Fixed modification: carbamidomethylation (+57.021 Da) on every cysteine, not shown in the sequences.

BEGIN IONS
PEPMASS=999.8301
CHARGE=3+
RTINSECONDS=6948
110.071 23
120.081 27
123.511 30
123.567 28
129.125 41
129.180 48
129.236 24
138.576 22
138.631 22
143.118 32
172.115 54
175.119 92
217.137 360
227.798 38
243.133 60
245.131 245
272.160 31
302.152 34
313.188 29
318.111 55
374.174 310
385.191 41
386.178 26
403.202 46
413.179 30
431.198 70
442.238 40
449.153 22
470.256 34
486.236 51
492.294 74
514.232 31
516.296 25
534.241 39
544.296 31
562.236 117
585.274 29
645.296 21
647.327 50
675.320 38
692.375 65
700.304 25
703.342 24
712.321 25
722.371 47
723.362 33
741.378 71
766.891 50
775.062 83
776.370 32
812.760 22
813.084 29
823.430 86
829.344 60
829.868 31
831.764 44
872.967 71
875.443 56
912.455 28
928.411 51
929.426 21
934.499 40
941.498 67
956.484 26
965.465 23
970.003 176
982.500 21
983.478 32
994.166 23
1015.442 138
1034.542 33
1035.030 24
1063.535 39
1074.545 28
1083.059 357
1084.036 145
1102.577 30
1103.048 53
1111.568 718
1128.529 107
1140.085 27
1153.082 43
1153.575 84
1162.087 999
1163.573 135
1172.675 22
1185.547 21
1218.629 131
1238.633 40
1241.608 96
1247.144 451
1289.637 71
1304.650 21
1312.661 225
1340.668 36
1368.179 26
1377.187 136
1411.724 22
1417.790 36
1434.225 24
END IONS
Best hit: MLEMGITGPEGHVLSRPEELEAEAVFR (prob. 99%)
Modifications: none
Elemental formula: C130H209N35O42S2
Monoisotopic mass: 2996.4736 Da
Explained intensity: 70%
Backbone bonds with an ion: 18 of 26
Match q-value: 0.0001
Protein: Dihydropyrimidinase-related protein 3 (Dpysl3, Q62188)
Residues: 212-238
Species: Mus musculus
Peak identities: 1162.087 (y21++) | 1111.568 (y20++) | 1247.144 (y23++) | 217.137 (a2) | 1083.059 (y19++) | 374.174 (b3) | 245.131 (b2) | 1312.661 (y24++) | 970.003 (y17++) | 1377.187 (y25++) | 1218.629 (y22++) | 562.236 (b5) | 175.119 (y1) | 823.430 (y14++) | 1153.575 (b21++) | 492.294 (y4) | 872.967 (y15++) | 1289.637 (y11) | 431.198 (internal-LEMG) | 941.498 (y16++) | 692.375 (y6) | 243.133 (internal-LE) | 875.443 (y24+++) | 318.111 (internal-EMG) | 1103.048 (y20-NH3++) | 647.327 (a6) | 766.891 (y13++) | 403.202 (internal-MGIT) | 1153.082 (y21-H2O++) | 1238.633 (y23-NH3++) | 934.499 (y8) | 1063.535 (y9) | 534.241 (a5) | 675.320 (b6) | 302.152 (internal-MGI) | 776.370 (b7) | 1074.545 (y19-NH3++) | 120.081 (imm F) | 1368.179 (y25-H2O++) | 994.166 (p-NH3+++) | 110.071 (imm H)
Likely also present: LGTPDEQLEMANCQAVILSVEDDTGHR (3+), giving 272.160 (b3) | 585.274 (y5) | 700.304 (y6) | 829.344 (y7) | 928.411 (y8) | 1015.442 (y9) | 1128.529 (y10) | 1185.547 (b11) | 1241.608 (y11) | 1411.724 (y13)

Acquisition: The sample material stems from Mus musculus. Cleaved with trypsin. Acquisition details: instrument Orbitrap Exploris 480, fragmentation HCD.